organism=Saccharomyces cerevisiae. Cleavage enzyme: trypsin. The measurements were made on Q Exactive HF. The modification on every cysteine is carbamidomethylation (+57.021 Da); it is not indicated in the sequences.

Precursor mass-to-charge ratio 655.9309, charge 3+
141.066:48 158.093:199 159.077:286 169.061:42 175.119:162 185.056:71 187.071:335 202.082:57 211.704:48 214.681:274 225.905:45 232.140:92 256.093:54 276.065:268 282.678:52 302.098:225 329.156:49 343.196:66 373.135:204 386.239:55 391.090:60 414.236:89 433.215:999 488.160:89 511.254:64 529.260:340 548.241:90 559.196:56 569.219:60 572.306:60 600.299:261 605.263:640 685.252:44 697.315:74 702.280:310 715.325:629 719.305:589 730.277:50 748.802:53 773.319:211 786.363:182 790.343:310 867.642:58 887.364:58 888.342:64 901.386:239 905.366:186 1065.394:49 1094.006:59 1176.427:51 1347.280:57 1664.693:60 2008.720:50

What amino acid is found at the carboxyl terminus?
R = arginine.

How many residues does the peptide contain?
The peptide is 19 residues long.

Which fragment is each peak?
y1 at 175.119; y2 at 232.140; y4 at 433.215; y5 at 548.241; y6 at 605.263; y7 at 719.305; y8 at 790.343; y9 at 905.366; y10 at 1065.394; b3 at 343.196; b4 at 414.236; b5 at 529.260; b6 at 600.299; b7 at 715.325; b8 at 786.363; b9 at 901.386; y1-NH3 at 158.093; y3-NH3 at 329.156; y7-NH3 at 702.280; y8-NH3 at 773.319; y9-H2O at 887.364; y9-NH3 at 888.342; b5-H2O at 511.254; b7-H2O at 697.315; a4 at 386.239; a6 at 572.306; int(DA-CO) at 159.077; int(DA) at 187.071; int(SN) at 202.082; int(DC) at 276.065; int(DAD) at 302.098; int(DADA) at 373.135; int(DCD) at 391.090

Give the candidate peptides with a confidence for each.
1. KVDADADADCDANGDSNGR	99%

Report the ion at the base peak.
mz=433.215; ion=y4; description=the last 4 residues (SNGR), charge 1+

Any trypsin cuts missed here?
The missed-cleavage count is 1, with no cut after K1.